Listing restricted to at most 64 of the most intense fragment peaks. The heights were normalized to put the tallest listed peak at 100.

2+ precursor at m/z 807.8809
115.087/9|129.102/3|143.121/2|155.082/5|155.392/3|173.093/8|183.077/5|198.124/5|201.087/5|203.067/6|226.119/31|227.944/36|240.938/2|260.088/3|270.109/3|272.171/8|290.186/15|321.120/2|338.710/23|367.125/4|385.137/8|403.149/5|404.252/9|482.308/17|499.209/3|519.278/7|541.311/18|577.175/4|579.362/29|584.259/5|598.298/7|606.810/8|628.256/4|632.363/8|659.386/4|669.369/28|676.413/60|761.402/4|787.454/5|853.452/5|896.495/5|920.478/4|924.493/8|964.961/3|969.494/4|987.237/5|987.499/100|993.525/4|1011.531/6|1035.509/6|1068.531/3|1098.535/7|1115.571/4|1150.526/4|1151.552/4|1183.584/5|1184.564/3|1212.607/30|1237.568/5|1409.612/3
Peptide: EASDPQPEEIDGSLK
Conf.: confident, 99%
Theoretical neutral mass: 1613.7421 Da
Intensity explained: 38%
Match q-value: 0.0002
Measured neutral mass: 1613.747 Da
Stretches of unproven order: E1-A2, S3-D4, P7-E8, G12-K15
Assigned peaks: y9 at 987.499, y11 at 1212.607, y4 at 404.252, y6 at 632.363, y11++ at 606.810, a2 at 173.093, b4-H2O at 385.137, y5 at 519.278, y11-NH3++ at 598.298, y10-NH3 at 1098.535, b2 at 201.087, int PEEID at 584.259, b4 at 403.149, b2-H2O at 183.077, b6 at 628.256, y9-H2O at 969.494, y7 at 761.402, y10 at 1115.571, int DGS at 260.088, y1-H2O at 129.102, b3-H2O at 270.109
Probably co-isolated: IVRGDQPSASGDSDDDEPPPLPR/3 at m/z 807.38, with y2 at 272.171, y4 at 482.308, b5 at 541.311, y5 at 579.362, b6 at 669.369, y6 at 676.413, b8 at 853.452, b9 at 924.493, b10 at 1011.531, y9 at 1035.509, y11 at 1237.568, y13 at 1409.612

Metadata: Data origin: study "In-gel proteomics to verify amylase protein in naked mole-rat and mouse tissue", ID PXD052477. The study covers Mus musculus and Heterocephalus glaber. The study asks how naked mole-rat hearts handle glycogen under anoxia and whether amylase protein is present in naked mole-rat and mouse organs. Heart, liver and brain homogenates from both species were separated by SDS-PAGE, and bands in the expected amylase size ranges were excised and analysed by proteomics to verify amylase. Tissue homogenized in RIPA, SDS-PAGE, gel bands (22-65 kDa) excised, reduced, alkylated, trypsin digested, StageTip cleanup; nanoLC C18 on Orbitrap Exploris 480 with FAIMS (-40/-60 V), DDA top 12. Conditions of this sample: extract: in-gel tryptic digest. Proteins were digested with trypsin. Fragmentation was carried out by HCD, with Orbitrap Exploris 480 as the instrument.